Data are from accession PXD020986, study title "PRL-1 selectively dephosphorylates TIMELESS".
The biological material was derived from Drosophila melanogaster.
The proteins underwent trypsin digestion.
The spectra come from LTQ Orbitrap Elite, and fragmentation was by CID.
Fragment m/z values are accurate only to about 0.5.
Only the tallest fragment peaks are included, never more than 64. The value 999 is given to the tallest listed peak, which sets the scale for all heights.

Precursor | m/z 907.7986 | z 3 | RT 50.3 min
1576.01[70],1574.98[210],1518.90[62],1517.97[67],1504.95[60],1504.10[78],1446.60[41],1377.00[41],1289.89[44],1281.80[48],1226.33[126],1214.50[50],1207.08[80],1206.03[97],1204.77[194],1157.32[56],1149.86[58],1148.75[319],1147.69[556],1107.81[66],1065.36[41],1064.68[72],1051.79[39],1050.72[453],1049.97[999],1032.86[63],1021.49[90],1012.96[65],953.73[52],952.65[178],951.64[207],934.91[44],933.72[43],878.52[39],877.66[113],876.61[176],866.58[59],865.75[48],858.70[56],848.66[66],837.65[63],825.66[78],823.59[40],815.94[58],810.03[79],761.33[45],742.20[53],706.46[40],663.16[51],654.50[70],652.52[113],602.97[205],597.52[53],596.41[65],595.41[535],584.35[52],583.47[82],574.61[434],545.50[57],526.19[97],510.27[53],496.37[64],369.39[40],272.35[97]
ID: FFNSKPVTAPAELD[+57.0215]PPKTEPPEPR
Confidence in the match: 45%
Not ruled out: FFNSKPVTAPAE[+57.0215]LDPPKTEPPEPR - 20%
Identified fragments under the best match: 1049.97 y19²⁺; 1147.69 y10; 595.41 y5; 574.61 y10²⁺; 1148.75 y10 M+1; 1574.98 b14; 951.64 y17²⁺; 526.19 y9²⁺; 272.35 y2; 825.66 y7; 1576.01 b14 M+1; 596.41 y5 M+1; 496.37 b4; 1157.32 y21²⁺; 1214.50 y22²⁺; 865.75 y15²⁺; 1289.89 b12; 706.46 y6-H2O